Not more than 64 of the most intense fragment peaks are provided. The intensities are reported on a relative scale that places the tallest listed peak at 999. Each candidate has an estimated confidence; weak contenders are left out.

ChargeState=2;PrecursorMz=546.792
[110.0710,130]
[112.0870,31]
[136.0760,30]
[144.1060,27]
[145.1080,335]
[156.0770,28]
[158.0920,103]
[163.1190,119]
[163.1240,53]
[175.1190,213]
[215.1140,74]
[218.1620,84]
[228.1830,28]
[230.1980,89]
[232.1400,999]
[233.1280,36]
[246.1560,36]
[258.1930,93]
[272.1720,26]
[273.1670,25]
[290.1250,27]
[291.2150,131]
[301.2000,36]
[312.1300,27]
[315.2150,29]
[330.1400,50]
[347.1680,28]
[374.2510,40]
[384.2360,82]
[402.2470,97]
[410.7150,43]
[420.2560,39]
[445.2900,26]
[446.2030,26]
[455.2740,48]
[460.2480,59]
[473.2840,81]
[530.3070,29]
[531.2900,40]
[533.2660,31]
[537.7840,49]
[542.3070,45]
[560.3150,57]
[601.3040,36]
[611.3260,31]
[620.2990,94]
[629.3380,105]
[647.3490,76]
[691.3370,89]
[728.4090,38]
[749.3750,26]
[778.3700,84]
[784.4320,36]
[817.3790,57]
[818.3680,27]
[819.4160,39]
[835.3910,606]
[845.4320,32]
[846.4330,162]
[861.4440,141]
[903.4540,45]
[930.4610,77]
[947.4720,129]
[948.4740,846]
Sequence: (itraq4)-LGSASSVDGR - 0.99
PTMs: an iTRAQ 4-plex tag on the N-terminus
Explained intensity: 61%
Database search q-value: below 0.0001
Protein match: Coiled-coil domain-containing protein 27 (Ccdc27, Q3V036)
Stretches of unproven order: none
Fragment assignments:
mz,ion
112.0870,imm R-NH3
145.1080,tag ion
158.0920,y1-NH3
175.1190,y1
215.1140,y2-NH3
230.1980,a1
232.1400,y2
258.1930,b1
315.2150,b2
330.1400,y3-NH3
347.1680,y3
374.2510,a3
384.2360,b3-H2O
402.2470,b3
445.2900,a4
455.2740,b4-H2O
473.2840,b4
533.2660,y5
537.7840,precursor-H2O²⁺
542.3070,b5-H2O
560.3150,b5
620.2990,y6
629.3380,b6-H2O
647.3490,b6
691.3370,y7
728.4090,b7-H2O
778.3700,y8
817.3790,y9-H2O
818.3680,y9-NH3
835.3910,y9
861.4440,b8

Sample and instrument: Origin (species): Mus musculus. Recorded for this sample: material: sperm; itraq mix: Cmtm4 knockout and wild type. The proteins were cleaved with trypsin. Analysis was carried out on Q Exactive.